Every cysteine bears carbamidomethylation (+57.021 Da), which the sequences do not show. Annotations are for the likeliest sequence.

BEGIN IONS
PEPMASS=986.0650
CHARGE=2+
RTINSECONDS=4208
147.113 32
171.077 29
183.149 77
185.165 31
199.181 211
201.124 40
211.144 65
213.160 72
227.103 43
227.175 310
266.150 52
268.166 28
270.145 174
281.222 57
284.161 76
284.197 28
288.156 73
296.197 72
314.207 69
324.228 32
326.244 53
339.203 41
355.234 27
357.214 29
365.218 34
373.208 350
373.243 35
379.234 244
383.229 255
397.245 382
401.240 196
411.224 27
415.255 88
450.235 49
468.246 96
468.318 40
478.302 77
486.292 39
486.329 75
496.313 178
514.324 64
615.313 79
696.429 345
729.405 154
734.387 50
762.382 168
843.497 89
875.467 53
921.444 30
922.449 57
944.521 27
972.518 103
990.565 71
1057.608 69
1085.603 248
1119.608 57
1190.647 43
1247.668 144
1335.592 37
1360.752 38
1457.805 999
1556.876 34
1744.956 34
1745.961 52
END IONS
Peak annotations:
ion	m/z
y1	147.113
y3	373.208
y4	486.292
y6	696.429
y7	843.497
y8	990.565
y9	1119.608
y10	1190.647
y11	1247.668
y12	1360.752
y13	1457.805
y13^2+	729.405
y14	1556.876
y16	1744.956
b2	227.175
b3	314.207
b4	415.255
b5	514.324
b3-18	296.197
b4-18	397.245
b5-18	496.313
a2	199.181
a5	486.329
int. PL-28	183.149
int. IS	201.124
int. PL	211.144
int. PE	227.103
int. PLG	268.166
int. STV-18	270.145
int. STV	288.156
int. PLL	324.228
int. PLGA	339.203
int. ISTV	401.240
int. PLGAE	468.246
int. PLGAEF	615.313
y16 iso1	1745.961
Top candidate: IISTVPLGAEFFPLLPEK (prob. 99%)
Mods: none
Chemical formula: C96H151N19O25
Share of listed intensity explained: 70%
Backbone bonds with an ion: 14 of 17
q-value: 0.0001
Neutral mass: 1970.115 Da
Stretches of unproven order: P13-L14, P16-E17

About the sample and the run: The sample derives from Synechocystis sp. PCC 6803 substr. GT-I. Experimental condition: strain: PCC 6803 substrain GT-I; material: cells; medium: BG-11; setting: turbidostat photobioreactor, artificial day-night light regime, 7% CO2. The digestion used trypsin. Instrument: Q Exactive HF; fragmentation: HCD.